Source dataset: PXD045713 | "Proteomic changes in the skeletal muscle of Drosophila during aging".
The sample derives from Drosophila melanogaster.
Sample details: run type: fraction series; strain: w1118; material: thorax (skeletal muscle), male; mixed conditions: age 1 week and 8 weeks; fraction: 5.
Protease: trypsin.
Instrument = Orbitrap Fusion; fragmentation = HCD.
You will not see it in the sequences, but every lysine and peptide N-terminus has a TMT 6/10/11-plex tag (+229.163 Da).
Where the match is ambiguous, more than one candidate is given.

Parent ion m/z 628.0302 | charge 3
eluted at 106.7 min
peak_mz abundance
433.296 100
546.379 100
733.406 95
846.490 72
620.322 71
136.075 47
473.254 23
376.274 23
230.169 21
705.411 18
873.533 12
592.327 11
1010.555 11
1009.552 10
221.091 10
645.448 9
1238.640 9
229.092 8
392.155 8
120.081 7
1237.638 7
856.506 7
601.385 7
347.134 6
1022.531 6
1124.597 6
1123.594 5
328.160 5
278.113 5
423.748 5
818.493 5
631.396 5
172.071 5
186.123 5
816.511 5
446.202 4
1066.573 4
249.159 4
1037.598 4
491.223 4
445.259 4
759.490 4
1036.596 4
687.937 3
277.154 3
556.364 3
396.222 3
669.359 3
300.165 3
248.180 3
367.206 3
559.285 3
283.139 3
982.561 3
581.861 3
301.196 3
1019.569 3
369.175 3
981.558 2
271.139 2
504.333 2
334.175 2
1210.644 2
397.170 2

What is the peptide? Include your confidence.
GGEFILYGGNVLGK
Confidence: 99%

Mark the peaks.
376.274 y1 +K, 433.296 y2 +G, 546.379 y3 +L, 645.448 y4 +V, 759.490 y5 +N, 816.511 y6 +G, 873.533 y7 +G, 1036.596 y8 +Y, 473.254 b3 +GGE, 620.322 b4 +F, 733.406 b5 +I, 846.490 b6 +L, 1009.552 b7 +Y, 1066.573 b8 +G, 1123.594 b9 +G, 1237.638 b10 +N, 856.506 y7-NH3, 1019.569 y8-NH3, 445.259 a3, 592.327 a4, 705.411 a5, 818.493 a6, 981.558 a7, 172.071 internal GN, 221.091 internal YG, 229.092 internal GGN, 249.159 internal LY-CO, 271.139 internal GNV, 277.154 internal LY, 278.113 internal YGG, 328.160 internal GGNV, 334.175 internal LYG, 392.155 internal YGGN, 120.081 immonium F, 136.075 immonium Y, 230.169 tag ion, 982.561 a7 iso1, 1010.555 b7 iso1, 1037.598 y8 iso1, 1124.597 b9 iso1, 1238.640 b10 iso1